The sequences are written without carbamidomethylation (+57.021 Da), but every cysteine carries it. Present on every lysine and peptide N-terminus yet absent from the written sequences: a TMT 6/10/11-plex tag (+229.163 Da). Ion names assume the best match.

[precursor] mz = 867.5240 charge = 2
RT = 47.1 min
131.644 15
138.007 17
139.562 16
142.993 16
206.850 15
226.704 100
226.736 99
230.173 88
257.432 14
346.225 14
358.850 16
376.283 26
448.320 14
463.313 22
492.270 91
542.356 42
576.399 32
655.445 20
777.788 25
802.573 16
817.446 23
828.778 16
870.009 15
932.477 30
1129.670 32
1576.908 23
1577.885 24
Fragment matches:
  376.283 y1 +K
  463.313 y2 +S
  576.399 y3 +L
  802.573 y5 +LI
  1129.670 y8 +PDD
  492.270 b2 +FD
  817.446 b5 +LPD
  932.477 b6 +D
  230.173 intact tag
Shortlist:
1. FDLPDDLILSK (0.99)
PTMs: only the fixed ones; Share of listed intensity explained: 42%; Cleavages seen: 7 of 10; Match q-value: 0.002; Observed mass: 1733.033 Da; Residues whose order the peaks leave open: F1-D2, P4-D5

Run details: Species: Arabidopsis thaliana. Sample conditions: material: whole seedlings. Enzyme used for proteolysis: trypsin. Instrument used: Q Exactive. Fragmentation used: HCD.